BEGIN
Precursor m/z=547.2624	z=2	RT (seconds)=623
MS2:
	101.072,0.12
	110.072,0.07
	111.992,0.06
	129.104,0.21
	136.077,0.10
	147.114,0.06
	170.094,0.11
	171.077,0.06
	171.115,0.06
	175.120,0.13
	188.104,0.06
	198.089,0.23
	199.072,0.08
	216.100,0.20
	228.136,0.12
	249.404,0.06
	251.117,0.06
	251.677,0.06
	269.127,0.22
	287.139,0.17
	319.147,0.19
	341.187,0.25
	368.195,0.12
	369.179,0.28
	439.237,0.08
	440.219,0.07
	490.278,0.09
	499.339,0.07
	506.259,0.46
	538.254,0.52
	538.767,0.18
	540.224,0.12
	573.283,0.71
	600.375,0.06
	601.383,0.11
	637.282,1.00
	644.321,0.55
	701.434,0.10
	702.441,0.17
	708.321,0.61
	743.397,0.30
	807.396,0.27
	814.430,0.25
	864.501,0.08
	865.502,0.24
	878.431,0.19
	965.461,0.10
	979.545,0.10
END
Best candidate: QSAVAPSMM[Oxidation]R (prob. 50%); QSAVAPSM[Oxidation]MR (prob. 50%)
The doubt is over which residue is modified.
From protein: Dihydroxy-acid dehydratase (ilvD, A0A4P6HF65)
Protein positions: 390-399
Ions assigned (first sequence): 101.072: a1 | 171.115: internal AV | 175.120: y1 | 188.104: a2 | 198.089: b2-H2O | 199.072: b2-NH3 | 216.100: b2 | 269.127: b3-H2O | 287.139: b3 | 319.147: y5++ | 368.195: b4-H2O | 369.179: b4-NH3 | 439.237: b5-H2O | 440.219: b5-NH3 | 538.254: precursor-H2O++ | 540.224: y4 | 573.283: y5-CH4SO | 637.282: y5 | 644.321: y6-CH4SO | 708.321: y6 | 743.397: y7-CH4SO | 807.396: y7 | 814.430: y8-CH4SO | 878.431: y8 | 965.461: y9

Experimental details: The sample: material: cells; genotype: wild type; treatment: electron donor: ethanol; dose: 20 mM; medium: sulfate basal medium with cobalt and vitamin B12; time: mid-exponential phase. For digestion, trypsin was used. MS/MS on Orbitrap Exploris 480, fragmentation by HCD.